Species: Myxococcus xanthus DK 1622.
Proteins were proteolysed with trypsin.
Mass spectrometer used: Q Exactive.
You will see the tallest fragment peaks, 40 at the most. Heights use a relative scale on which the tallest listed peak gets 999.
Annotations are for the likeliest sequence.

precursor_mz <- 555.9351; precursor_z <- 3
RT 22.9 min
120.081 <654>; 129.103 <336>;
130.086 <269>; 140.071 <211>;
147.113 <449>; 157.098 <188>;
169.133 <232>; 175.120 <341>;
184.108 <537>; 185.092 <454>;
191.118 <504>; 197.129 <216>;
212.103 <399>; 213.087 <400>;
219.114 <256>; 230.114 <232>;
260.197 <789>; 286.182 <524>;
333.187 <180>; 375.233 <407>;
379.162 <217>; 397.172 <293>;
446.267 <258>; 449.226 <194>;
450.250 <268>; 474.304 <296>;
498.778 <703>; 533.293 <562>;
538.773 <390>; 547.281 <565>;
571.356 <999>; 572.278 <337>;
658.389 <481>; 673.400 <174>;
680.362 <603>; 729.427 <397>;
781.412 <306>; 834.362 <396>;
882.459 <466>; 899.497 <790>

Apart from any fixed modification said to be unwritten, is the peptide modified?
Yes. On the peptide: carbamidomethylation on C6.

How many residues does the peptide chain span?
15 residues long.

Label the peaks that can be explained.
y5 (571.356), imm(F) (120.081), y5++ (286.182), a2 (191.118), y6 (658.389), y3 (375.233), y7 (729.427), y1 (175.120), y4 (474.304), b2 (219.114)

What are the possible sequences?
- AFEQTC(+57.02)EAASPVVTR	0.99
Likely co-fragmented peptide: QTTTFSADLK/2 at m/z 556.29, with y1 (147.113), b2 (230.114), y2 (260.197), y5 (533.293), y6 (680.362), y7 (781.412), y8 (882.459)